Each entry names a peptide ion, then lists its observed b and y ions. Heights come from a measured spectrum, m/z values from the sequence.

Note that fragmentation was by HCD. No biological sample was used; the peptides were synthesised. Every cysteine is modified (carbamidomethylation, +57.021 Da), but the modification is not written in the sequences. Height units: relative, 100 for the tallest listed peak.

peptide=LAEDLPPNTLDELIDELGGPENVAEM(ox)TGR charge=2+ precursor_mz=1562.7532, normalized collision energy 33
175.119 : 21 y1, 185.128 : 28 b2, 232.140 : 29 y2, 333.188 : 24 y3, 429.198 : 60 b4
480.223 : 18 y4, 609.266 : 18 y5, 680.303 : 42 y6, 1119.510 : 33 y10, 1176.531 : 36 y11
1233.553 : 76 y12, 1292.116 : 100 y24^2, 1346.637 : 24 y13, 1475.679 : 21 y14, 1590.706 : 25 y15
1703.791 : 27 y16

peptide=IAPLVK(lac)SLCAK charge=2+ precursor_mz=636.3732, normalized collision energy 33
147.113 : 100 y1, 185.128 : 93 b2, 218.150 : 59 y2, 282.181 : 51 b3, 395.265 : 30 b4

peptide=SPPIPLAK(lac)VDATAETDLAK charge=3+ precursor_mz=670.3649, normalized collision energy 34
147.113 : 26 y1, 185.092 : 61 b2, 218.150 : 27 y2, 282.145 : 80 b3, 331.234 : 25 y3
395.229 : 87 b4, 438.763 : 7 b8^2, 446.261 : 22 y4, 547.309 : 46 y5, 605.366 : 21 b6
676.351 : 54 y6, 676.403 : 34 b7, 747.388 : 82 y7, 807.933 : 8 y15^2, 848.436 : 68 y8
876.519 : 47 b8, 919.473 : 42 y9, 1034.500 : 100 y10, 1090.614 : 12 b10, 1133.568 : 35 y11
1161.651 : 8 b11, 1333.685 : 6 y12, 1404.722 : 8 y13

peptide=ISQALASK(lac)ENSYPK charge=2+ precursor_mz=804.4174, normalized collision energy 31
147.113 : 15 y1, 201.123 : 14 b2, 244.166 : 74 y2, 329.182 : 35 b3, 400.219 : 67 b4
407.229 : 12 y3, 469.235 : 9 y7^2, 494.261 : 12 y4, 512.751 : 1 y8^2, 513.303 : 12 b5
548.269 : 2 y9^2, 584.340 : 2 b6, 601.307 : 1 b11^2, 604.812 : 3 y10^2, 608.304 : 16 y5
640.330 : 1 y11^2, 671.372 : 1 b7, 704.359 : 1 y12^2, 731.365 : 1 b13^2, 737.346 : 21 y6
747.875 : 6 y13^2, 871.488 : 2 b8, 937.463 : 27 y7, 1000.531 : 1 b9, 1024.495 : 75 y8
1095.532 : 100 y9, 1201.606 : 1 b11, 1208.616 : 44 y10, 1279.653 : 25 y11, 1364.669 : 1 b12
1407.711 : 3 y12

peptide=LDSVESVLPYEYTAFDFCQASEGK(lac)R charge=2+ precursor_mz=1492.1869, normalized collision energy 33
175.119 : 11 y1, 229.118 : 5 b2, 316.150 : 27 b3, 415.219 : 3 b4, 432.257 : 6 y3
648.331 : 4 y5, 847.427 : 100 y7, 940.499 : 4 b9

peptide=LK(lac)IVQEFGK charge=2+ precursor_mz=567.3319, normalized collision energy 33
147.113 : 33 y1, 204.134 : 27 y2, 314.207 : 82 b2, 351.203 : 37 y3, 427.292 : 12 b3
480.245 : 24 y4, 510.790 : 10 y8^2, 608.304 : 24 y5, 707.372 : 58 y6, 820.456 : 100 y7
1020.572 : 20 y8

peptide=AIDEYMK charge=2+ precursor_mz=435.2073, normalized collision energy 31
147.113 : 17 y1, 185.128 : 26 b2, 278.153 : 24 y2, 300.155 : 3 b3, 343.147 : 1 y5^2
399.689 : 3 y6^2, 429.198 : 1 b4, 441.217 : 18 y3, 570.259 : 13 y4, 592.261 : 1 b5
685.286 : 100 y5, 798.370 : 8 y6

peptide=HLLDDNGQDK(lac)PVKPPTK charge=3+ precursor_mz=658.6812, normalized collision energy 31
147.113 : 18 y1, 240.134 : 2 b4^2, 248.160 : 4 y2, 251.150 : 100 b2, 285.684 : 1 y5^2
345.213 : 4 y3, 354.669 : 8 b6^2, 364.234 : 35 b3, 383.745 : 12 y7^2, 442.266 : 59 y4
479.261 : 5 b4, 483.803 : 1 y8^2, 570.361 : 11 y5, 594.288 : 16 b5, 633.856 : 2 y11^2
669.429 : 6 y6, 690.878 : 1 y12^2, 702.841 : 1 b12^2, 765.353 : 4 b7, 766.482 : 48 y7
805.905 : 3 y14^2, 893.411 : 5 b8, 966.598 : 4 y8, 1008.438 : 20 b9, 1081.625 : 8 y9
1208.554 : 11 b10, 1209.684 : 1 y10, 1266.705 : 1 y11, 1404.675 : 2 b12